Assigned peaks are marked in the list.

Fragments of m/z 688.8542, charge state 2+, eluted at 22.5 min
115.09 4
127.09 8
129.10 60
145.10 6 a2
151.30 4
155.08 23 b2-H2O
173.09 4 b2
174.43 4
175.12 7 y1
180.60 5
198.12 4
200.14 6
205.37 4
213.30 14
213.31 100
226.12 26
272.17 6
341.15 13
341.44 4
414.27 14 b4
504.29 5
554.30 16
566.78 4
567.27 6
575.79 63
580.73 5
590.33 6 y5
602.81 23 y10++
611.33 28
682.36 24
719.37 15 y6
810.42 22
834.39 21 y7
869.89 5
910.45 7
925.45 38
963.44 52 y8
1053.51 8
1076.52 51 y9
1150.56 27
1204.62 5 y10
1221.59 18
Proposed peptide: TAKIEDETQVSR [very strong, 99%]
Modifications: none
Precursor error: -0.3 ppm
Explained intensity: 30%
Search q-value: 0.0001
Protein: Mediator of RNA polymerase II transcription subunit 22 (MED22, Q15528)
Species: Homo sapiens
Residues whose order the peaks leave open: T1-A2, T8-S11
Probably co-isolated: GPAPQDQAGPGGAPR (2+, m/z 688.34): b3 226.12, y2 272.17, y6 554.30, y7 611.33, y8 682.36, y9 810.42, y10 925.45, y11 1053.51, y12 1150.56, y13 1221.59

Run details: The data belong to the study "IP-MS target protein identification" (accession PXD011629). Sample details: material: SDS-PAGE gel band of immunoprecipitate; treatment: immunoprecipitation with monoclonal antibody; extract: antibody pull-down, in-gel digest. Proteolytic enzyme: trypsin. Spectra were acquired by HCD fragmentation.